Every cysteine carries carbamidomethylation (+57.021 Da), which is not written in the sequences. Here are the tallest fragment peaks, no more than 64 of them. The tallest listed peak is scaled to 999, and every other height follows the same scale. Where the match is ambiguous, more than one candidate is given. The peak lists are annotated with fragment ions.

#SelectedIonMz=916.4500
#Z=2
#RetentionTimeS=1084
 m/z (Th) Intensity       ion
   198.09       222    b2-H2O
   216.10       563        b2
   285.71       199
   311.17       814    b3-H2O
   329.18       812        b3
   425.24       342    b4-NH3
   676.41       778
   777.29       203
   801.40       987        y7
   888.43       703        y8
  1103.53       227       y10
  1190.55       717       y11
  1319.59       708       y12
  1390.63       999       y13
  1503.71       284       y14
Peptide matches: {"QSILAESSQSPADLEEK": "99%"}
Modified residues: none
Monoisotopic mass: 1830.8847 Da
Precursor error: +0.4 ppm
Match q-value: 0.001
Protein: Ubl carboxyl-terminal hydrolase 18 (USP18, Q9UMW8)
Position in protein: 13-29
Stretches of unproven order: Q1-S2, S8-Q9, P11-K17

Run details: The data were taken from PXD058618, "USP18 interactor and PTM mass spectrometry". Species of origin: Homo sapiens. Sample conditions: strain: HEK293T; material: cells (immunoprecipitate gel band); extract: anti-FLAG immunoprecipitation. The peptides come from proteins digested with trypsin. For these measurements the instrument was Q Exactive HF and fragmentation was done by HCD.